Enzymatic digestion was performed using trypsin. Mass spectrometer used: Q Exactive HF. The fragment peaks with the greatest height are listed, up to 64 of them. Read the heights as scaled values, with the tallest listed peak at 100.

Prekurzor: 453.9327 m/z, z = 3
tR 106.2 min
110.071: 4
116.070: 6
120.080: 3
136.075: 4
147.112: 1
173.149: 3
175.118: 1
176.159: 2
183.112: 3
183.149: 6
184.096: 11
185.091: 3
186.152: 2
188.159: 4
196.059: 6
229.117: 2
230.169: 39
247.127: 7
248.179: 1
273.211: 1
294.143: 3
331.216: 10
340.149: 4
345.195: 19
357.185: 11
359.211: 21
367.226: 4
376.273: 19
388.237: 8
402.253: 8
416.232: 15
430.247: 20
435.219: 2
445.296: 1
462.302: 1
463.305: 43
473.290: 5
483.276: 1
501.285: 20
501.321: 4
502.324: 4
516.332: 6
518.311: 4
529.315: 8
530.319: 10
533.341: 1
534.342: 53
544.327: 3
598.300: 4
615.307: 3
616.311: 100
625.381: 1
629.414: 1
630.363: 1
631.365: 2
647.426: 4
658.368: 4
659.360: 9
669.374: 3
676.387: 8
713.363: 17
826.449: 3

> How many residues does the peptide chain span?
9 residues long.

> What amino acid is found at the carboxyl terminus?
Residue: lysine (K).

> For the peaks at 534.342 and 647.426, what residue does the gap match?
The observed gap, 113.084, agrees with the residue mass of leucine or isoleucine (L/I), 113.084.

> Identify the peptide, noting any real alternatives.
[TMT6plex]-EAADPLASK[TMT6plex] [0.99]

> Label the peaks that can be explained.
230.169 tag ion | 331.216 a1 | 359.211 b1 | 376.273 y1 | 402.253 a2 | 430.247 b2 | 445.296 y2-H2O | 463.305 y2 | 473.290 a3 | 483.276 b3-H2O | 501.285 b3 | 516.332 y3-H2O | 534.342 y3 | 598.300 b4-H2O | 616.311 b4 | 629.414 y4-H2O | 647.426 y4 | 713.363 b5 | 826.449 b6

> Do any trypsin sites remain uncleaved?
No.

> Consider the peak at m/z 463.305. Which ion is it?
m/z 463.305 is identified as y2, representing the last 2 residues (SK), charge 1+.

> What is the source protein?
Coatomer subunit beta (Copb1, Q9JIF7, Mus musculus), residues 704 to 712; the same sequence is also encoded elsewhere (other genes: 1).

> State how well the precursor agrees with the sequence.
Error in ppm: -3.6 (calculated m/z 453.9343).